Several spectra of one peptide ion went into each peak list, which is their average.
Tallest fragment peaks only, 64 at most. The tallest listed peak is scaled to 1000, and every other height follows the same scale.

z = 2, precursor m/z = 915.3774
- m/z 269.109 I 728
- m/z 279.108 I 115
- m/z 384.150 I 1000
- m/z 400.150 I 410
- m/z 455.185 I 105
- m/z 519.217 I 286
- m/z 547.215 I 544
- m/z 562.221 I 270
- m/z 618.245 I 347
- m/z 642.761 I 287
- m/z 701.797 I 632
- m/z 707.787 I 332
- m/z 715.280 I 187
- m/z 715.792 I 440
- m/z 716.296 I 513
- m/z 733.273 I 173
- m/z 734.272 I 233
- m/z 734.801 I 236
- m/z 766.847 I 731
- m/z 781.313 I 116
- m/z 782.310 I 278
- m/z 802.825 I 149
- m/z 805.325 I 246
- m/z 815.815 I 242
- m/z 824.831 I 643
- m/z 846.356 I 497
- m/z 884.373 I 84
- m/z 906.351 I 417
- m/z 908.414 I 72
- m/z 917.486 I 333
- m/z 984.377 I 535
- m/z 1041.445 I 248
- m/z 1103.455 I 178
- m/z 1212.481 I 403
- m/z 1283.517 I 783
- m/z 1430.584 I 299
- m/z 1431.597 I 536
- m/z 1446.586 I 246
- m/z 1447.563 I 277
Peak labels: 269.109 y_2, 400.150 y_3, 984.377 y_8, 1212.481 y_10, 1446.586 y_12, 805.325 y_13(2+), 384.150 b_3, 547.215 b_4, 618.245 b_5, 733.273 b_6, 846.356 b_7, 1283.517 b_11, 1430.584 b_12, 715.792 b_12(2+), 781.313 b_13(2+), 824.831 b_14(2+), 815.815 b_14-18(2+), 519.217 a_4, 906.351 prec-18(2+), 279.108 FM internal, 716.296 b_12(2+)+i
Proposed peptide: GYYYADLGHENFMSY, very strong
Monoisotopic mass: 1828.7403 Da
Explained intensity: 63%
Backbone bonds with an ion: 10 of 14
Residues whose order the peaks leave open: G1-Y2, G8-N11

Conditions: Source organism: Zea mays. Dissociation method: CID.